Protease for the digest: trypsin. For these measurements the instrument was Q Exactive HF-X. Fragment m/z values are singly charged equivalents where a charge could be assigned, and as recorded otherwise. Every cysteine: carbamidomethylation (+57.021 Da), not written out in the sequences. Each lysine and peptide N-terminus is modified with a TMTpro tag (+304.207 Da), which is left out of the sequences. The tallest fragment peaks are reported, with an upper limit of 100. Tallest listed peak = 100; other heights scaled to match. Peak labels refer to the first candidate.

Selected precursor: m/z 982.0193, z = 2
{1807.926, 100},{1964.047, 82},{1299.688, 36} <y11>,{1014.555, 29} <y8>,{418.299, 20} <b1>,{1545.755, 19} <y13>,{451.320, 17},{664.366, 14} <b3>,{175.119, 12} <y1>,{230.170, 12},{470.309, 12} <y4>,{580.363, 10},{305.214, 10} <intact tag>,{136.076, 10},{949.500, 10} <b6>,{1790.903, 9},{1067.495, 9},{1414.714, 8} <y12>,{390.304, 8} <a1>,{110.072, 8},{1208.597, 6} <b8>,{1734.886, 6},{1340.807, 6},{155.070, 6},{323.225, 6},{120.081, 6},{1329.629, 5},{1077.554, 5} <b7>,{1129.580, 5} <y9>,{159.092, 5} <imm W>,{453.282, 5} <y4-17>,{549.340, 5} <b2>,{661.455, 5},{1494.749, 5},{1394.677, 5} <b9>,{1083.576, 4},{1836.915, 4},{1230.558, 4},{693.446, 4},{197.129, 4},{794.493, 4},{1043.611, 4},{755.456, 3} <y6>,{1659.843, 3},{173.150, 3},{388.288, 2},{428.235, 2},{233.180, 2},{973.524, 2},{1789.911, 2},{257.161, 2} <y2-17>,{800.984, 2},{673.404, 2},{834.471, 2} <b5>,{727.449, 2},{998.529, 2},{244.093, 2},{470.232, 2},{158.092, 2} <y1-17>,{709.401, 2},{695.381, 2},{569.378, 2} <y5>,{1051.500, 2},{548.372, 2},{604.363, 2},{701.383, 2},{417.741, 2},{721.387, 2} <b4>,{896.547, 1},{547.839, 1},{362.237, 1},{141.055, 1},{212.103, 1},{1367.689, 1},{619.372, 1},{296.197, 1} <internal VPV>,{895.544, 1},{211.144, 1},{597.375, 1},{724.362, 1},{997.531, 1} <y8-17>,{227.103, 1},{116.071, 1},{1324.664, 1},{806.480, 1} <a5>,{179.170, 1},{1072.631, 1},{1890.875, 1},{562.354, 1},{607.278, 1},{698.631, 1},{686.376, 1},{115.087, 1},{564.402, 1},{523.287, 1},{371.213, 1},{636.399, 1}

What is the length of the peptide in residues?
Length: 14 residues.

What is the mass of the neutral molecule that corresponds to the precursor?
1962.024 Da, from (m/z − 1.00728) × 2.

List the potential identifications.
IMDGIDQMWVPVVR (confidence 90%)

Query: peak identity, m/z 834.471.
The ion observed at m/z 834.471 is b5. It represents the first 5 residues (IMDGI), charge 1+.